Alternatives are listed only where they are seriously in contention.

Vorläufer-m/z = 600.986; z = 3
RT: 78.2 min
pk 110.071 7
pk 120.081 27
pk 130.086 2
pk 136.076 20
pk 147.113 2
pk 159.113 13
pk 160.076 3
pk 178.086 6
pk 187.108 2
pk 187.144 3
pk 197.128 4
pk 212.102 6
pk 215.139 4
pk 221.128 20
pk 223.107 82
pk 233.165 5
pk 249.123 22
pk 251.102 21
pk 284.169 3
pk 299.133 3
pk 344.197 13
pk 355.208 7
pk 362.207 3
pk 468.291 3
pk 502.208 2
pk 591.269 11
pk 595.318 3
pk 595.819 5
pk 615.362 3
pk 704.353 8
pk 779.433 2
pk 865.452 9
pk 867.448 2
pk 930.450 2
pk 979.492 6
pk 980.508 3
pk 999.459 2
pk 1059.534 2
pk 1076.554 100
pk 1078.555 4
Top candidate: SYITFLPNSYFIAHK
Posterior probability: 90%
Could also be: none close
Modifications: none; Chemical formula: C88H125N19O22; Monoisotopic mass: 1799.9247 Da; Backbone bonds with an ion: 10 of 14; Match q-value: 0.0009; Precursor neutral mass: 1799.936 Da
Fragment ions: 147.113 y1 | 284.169 y2 | 355.208 y3 | 468.291 y4 | 615.362 y5 | 865.452 y7 | 979.492 y8 | 1076.554 y9 | 595.318 y10(2+) | 251.102 b2 | 130.086 y1-NH3 | 1059.534 y9-NH3 | 223.107 a2 | 187.144 int. IT-CO | 197.128 int. IT-H2O | 212.102 int. PN | 215.139 int. IT | 221.128 int. TF-CO | 249.123 int. TF | 299.133 int. PNS | 344.197 int. ITF-H2O | 362.207 int. ITF | 110.071 immonium H | 120.081 immonium F | 136.076 immonium Y

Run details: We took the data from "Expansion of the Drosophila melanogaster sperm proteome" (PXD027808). The sample was taken from Drosophila melanogaster. Experimental condition: strain: w1118; material: sperm from seminal vesicles; time: 7 days old; medium: cornmeal medium. The peptides come from proteins digested with trypsin. Acquired on Q Exactive.